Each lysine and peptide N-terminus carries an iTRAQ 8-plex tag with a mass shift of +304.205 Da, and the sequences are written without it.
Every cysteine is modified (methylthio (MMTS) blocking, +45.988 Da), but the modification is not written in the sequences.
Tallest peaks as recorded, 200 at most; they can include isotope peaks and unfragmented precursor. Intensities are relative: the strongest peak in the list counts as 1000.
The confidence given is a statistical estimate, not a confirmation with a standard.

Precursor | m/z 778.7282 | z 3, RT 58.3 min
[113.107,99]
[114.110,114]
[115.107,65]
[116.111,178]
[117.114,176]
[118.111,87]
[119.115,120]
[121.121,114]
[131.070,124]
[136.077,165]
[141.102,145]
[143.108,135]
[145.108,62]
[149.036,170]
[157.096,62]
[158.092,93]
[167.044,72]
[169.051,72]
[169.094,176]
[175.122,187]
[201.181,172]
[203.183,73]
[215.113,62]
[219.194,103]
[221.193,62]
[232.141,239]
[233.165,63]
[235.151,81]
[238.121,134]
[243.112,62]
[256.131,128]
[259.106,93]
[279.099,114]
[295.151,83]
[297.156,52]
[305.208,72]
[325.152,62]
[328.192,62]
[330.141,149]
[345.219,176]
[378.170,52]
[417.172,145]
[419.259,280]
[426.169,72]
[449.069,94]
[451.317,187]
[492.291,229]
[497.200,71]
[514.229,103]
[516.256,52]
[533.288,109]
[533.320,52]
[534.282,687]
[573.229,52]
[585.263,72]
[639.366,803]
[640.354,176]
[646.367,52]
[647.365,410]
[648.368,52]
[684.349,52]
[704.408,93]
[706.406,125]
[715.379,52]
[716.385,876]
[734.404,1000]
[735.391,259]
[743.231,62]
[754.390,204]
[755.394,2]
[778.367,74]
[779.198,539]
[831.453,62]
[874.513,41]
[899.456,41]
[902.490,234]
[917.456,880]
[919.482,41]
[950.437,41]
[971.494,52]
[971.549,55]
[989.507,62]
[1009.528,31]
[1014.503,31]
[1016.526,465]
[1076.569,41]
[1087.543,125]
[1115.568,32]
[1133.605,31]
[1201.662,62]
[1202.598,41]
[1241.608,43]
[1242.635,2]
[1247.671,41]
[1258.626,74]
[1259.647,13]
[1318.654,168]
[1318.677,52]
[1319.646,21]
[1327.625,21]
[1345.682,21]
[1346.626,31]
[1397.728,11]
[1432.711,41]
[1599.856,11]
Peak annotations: 175.122 -> y(1) +R; 232.141 -> y(2) +G; 345.219 -> y(3) +I; 492.291 -> y(4) +F; 639.366 -> y(5) +F; 754.390 -> y(6) +D; 917.456 -> y(7) +Y; 1016.526 -> y(8) +V; 1087.543 -> y(9) +A; 1258.626 -> y(11) +GN; 1345.682 -> y(12) +S; 1432.711 -> y(13) +S; 419.259 -> b(1) +N; 534.282 -> b(2) +D; 647.365 -> b(3) +L; 734.404 -> b(4) +S; 831.453 -> b(5) +P; 902.490 -> b(6) +A; 989.507 -> b(7) +S; 1076.569 -> b(8) +S; 1318.654 -> b(11) +GNA; 158.092 -> y(1)-17; 215.113 -> y(2)-17; 328.192 -> y(3)-17; 899.456 -> y(7)-18; 1241.608 -> y(11)-17; 1327.625 -> y(12)-18; 716.385 -> b(4)-18; 971.494 -> b(7)-18; 1115.568 -> b(9)-18; 706.406 -> a(4); 238.121 -> internal SPA-18; 256.131 -> internal SPA; 259.106 -> internal SGN; 279.099 -> internal YD; 330.141 -> internal SGNA; 378.170 -> internal VYD; 426.169 -> internal YDF; 514.229 -> internal PASSGN; 136.077 -> imm Y; 113.107 -> reporter; 114.110 -> reporter; 115.107 -> reporter; 116.111 -> reporter; 117.114 -> reporter; 118.111 -> reporter; 119.115 -> reporter; 121.121 -> reporter; 648.368 -> b(3) M+1; 755.394 -> y(6) M+1; 1319.646 -> b(11) M+1
Candidate: NDLSPASSGNAVYDFFIGR
Probability correct: 0.99
Modifications: only the fixed ones; Molecular formula: C97[13C]7H156N27[15N]O33; Theoretical neutral mass: 2333.1595 Da; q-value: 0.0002; Protein: Delta(14)-sterol reductase LBR (LBR, Q14739); Position in protein: 354-372; Species: Homo sapiens; Measured neutral mass: 2333.163 Da

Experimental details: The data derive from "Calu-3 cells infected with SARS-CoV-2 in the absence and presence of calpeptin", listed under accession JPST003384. Origin (species): Homo sapiens. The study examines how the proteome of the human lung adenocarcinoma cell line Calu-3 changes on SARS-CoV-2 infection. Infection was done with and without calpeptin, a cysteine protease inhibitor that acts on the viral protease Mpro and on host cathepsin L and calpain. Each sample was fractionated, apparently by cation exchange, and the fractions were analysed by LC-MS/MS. The sample: strain: Calu-3; material: cells. Peptides were generated by digestion with trypsin. Tandem mass spectra were obtained on TripleTOF 5600.